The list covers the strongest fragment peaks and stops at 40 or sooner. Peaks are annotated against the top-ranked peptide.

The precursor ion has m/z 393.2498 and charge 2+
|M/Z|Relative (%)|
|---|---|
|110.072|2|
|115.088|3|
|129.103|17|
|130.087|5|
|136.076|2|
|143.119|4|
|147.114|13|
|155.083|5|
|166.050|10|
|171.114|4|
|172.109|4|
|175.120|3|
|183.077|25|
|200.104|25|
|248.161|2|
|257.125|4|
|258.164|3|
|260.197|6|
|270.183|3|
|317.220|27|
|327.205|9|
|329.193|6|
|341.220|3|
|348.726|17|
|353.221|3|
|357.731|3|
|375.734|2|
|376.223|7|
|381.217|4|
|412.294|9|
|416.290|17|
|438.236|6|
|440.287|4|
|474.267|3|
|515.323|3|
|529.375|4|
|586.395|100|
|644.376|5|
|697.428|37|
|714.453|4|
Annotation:
- y1, 147.114
- y2, 260.197
- y3, 317.220
- y4, 416.290
- y5, 529.375
- y6, 586.395
- y7, 714.453
- y7 2+, 357.731
- b2, 200.104
- b3, 257.125
- y1-H2O, 129.103
- y1-NH3, 130.087
- y7-NH3, 697.428
- b2-NH3, 183.077
- a2, 172.109
- internal GL-CO, 143.119
- internal GL, 171.114
- internal GLV, 270.183
- internal GLVG, 327.205
Candidate sequences:
1) AQGLVGLK, 99%
Modifications: none | Precursor mass error: +5.5 ppm | Backbone bonds with an ion: 7 of 7 | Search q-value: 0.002 | Protein: DUF2889 domain-containing protein (DEACI_0429, A0A8S0X357) | Residues whose order the peaks leave open: none

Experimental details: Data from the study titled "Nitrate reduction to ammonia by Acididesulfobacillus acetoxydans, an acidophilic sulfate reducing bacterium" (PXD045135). The sample was taken from Acididesulfobacillus acetoxydans. Experimental condition: strain: DSM 29876; material: cells; medium: anoxic basal medium with glycerol and yeast extract; time: mid-exponential phase; treatment: sulfate as electron acceptor (20 mM sulfate). The digestion used trypsin. Mass spectrometer Orbitrap Exploris 480, fragmentation HCD.